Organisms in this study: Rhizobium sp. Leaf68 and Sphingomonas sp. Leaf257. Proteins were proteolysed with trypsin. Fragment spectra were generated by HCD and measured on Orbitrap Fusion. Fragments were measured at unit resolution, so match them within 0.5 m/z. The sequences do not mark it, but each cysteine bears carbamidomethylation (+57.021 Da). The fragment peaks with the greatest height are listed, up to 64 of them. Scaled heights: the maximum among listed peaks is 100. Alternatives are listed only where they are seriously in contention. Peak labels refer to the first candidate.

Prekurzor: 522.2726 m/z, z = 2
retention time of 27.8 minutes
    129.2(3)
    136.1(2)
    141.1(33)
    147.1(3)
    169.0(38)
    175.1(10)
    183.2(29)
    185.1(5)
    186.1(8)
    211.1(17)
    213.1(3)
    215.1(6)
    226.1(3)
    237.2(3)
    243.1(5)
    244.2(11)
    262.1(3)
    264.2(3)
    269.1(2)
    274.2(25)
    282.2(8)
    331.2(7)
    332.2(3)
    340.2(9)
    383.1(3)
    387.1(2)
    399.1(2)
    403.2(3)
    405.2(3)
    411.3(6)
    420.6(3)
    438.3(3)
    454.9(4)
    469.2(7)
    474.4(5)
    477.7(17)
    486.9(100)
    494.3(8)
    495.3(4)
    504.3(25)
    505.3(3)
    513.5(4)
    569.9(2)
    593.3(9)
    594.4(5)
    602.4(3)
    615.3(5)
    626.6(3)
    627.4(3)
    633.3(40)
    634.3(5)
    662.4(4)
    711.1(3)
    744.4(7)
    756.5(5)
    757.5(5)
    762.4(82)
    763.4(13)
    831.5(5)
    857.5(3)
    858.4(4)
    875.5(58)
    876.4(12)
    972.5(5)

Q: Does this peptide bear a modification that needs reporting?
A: The answer is no.

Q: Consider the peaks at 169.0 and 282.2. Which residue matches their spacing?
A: It works out to 113.2, which fits leucine or isoleucine (L/I) (residue mass 113.1).

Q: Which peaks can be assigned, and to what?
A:
* 175.1 = y1
* 274.2 = y2
* 403.2 = y3
* 504.3 = y4
* 633.3 = y5
* 762.4 = y6
* 875.5 = y7
* 972.5 = y8
* 486.9 = y8++
* 169.0 = b2
* 282.2 = b3
* 411.3 = b4
* 615.3 = y5-H2O
* 744.4 = y6-H2O
* 857.5 = y7-H2O
* 858.4 = y7-NH3
* 477.7 = y8-H2O++
* 264.2 = b3-H2O
* 141.1 = a2
* 505.3 = y4 M+1
* 634.3 = y5 M+1
* 763.4 = y6 M+1
* 876.4 = y7 M+1

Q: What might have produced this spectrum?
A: APLEETEVR [firm, 99%]